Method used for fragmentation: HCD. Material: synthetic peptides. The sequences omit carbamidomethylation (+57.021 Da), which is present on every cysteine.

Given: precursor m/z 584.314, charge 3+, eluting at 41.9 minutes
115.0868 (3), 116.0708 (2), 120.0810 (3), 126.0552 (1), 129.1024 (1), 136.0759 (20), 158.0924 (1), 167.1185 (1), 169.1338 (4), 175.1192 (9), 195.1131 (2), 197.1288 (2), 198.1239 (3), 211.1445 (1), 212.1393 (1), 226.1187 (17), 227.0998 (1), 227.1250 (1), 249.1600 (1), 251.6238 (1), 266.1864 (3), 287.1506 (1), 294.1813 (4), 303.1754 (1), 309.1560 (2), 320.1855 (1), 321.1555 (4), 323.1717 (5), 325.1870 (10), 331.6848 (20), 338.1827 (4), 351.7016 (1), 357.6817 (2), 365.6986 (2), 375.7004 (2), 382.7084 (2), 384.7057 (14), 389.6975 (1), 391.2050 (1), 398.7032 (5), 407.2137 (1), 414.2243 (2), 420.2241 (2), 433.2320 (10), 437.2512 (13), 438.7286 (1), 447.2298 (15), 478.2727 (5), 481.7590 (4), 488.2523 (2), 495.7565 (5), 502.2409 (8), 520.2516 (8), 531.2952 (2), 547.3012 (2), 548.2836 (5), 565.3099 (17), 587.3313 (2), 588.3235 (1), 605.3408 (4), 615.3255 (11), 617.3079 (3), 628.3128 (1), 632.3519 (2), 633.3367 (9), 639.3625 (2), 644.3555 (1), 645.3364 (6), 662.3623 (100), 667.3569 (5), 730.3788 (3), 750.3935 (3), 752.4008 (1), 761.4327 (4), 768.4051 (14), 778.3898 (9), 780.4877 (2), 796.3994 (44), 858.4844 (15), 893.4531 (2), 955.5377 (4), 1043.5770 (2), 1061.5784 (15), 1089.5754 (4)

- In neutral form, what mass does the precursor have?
  Evaluating 3 × (m/z − 1.00728) gives 1749.920 Da.

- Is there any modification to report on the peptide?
  None.

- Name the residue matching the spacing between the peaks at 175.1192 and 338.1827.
  Observed difference: 163.0635. Matching residue: tyrosine (Y). Residue mass: 163.0633.

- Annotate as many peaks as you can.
  662.3623 = y5, 796.3994 = b6, 136.0759 = Imm-Y, 331.6848 = y5(2+), 565.3099 = y4, 226.1187 = internal PQ, 858.4844 = y7, 1061.5784 = a9, 447.2298 = b7(2+), 768.4051 = a6, 437.2512 = y3, 615.3255 = b5-18, 325.1870 = internal VPQ, 633.3367 = b5, 778.3898 = b6-18, 175.1192 = y1, 502.2409 = b4-18, 520.2516 = b4, 645.3364 = y5-17, 495.7565 = b8(2+), 548.2836 = y4-17, 323.1717 = y5-17(2+), 398.7032 = b6(2+), 478.2727 = y8(2+), 294.1813 = internal PPV, 1089.5754 = b9, 338.1827 = y2, 761.4327 = y6, 605.3408 = a5, 955.5377 = y8, 321.1555 = y2-17, 169.1338 = internal PV-28, 120.0810 = Imm-F, 198.1239 = internal PQ-28, 893.4531 = b7, 420.2241 = y3-17, 195.1131 = internal PP, 488.2523 = internal PQVY, 547.3012 = y4-18, 197.1288 = internal PV, 158.0924 = y1-17, 389.6975 = b6-18(2+), 251.6238 = b4-18(2+), 167.1185 = internal PP-28

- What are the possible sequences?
  ESFRLYPPVPQVYR [99%]

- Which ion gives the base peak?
  What appears at m/z 662.3623 is y5, namely the last 5 residues (PQVYR), charge 1+.